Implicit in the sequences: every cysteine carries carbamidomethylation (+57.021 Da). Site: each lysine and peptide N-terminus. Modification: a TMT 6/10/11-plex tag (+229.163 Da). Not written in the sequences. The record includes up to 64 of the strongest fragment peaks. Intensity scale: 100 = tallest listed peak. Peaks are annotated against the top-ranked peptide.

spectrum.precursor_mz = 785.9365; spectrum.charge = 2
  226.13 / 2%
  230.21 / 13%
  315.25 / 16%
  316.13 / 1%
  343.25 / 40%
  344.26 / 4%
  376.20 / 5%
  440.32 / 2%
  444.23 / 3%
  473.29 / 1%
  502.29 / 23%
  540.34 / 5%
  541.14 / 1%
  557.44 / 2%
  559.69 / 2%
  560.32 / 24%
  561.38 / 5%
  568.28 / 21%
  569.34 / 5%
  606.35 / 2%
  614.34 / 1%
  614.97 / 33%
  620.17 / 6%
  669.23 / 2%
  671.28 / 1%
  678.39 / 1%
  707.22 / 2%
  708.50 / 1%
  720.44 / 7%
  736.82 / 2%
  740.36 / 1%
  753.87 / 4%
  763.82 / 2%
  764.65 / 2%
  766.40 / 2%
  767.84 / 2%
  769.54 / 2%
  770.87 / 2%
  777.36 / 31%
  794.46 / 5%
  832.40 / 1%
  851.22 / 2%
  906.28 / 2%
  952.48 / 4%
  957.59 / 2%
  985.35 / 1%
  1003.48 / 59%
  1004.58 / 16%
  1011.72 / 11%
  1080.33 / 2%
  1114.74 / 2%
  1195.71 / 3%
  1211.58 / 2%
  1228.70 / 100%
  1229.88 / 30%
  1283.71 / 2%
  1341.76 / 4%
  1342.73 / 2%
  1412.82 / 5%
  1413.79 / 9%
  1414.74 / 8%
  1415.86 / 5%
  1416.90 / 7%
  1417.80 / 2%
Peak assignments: 376.20 = y1 +K, 560.32 = y3 +PS, 720.44 = y4 +C, 777.36 = y5 +G, 906.28 = y6 +E, 1003.48 = y7 +P, 502.29 = y7++, 1228.70 = y9 +PQ, 614.97 = y9++, 343.25 = b1 +L, 568.28 = b3 +PQ, 794.46 = b5 +PE, 1011.72 = b7 +GC, 1195.71 = b9 +PS, 557.44 = y8-H2O++, 1211.58 = y9-NH3, 315.25 = a1, 540.34 = a3, 561.38 = y3 iso1, 569.34 = b3 iso1, 1004.58 = y7 iso1, 1229.88 = y9 iso1
Peptide: LPQPEGCPSK 0.99
Mods: only the fixed ones
Formula: C63[13C]8H117N15[15N]2O20S
Theoretical neutral mass: 1569.8591 Da
Precursor mass error: -0.4 ppm
Cleavages seen: 7 of 9
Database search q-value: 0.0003
Stretches of unproven order: P2-Q3, P8-S9

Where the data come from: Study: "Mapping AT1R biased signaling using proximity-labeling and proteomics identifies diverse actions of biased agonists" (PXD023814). Sampled organism(s): Homo sapiens. Conditions of this sample: material: cells (streptavidin-enriched proximity-labeled proteins); genotype: doxycycline-inducible AT1R-APEX overexpression; extract: biotin-streptavidin enrichment; method: TMT multiplexed labeling, Orbitrap. Protease: trypsin. Note that fragmentation was by CID. The fragment scans are low resolution (about ±0.5 m/z).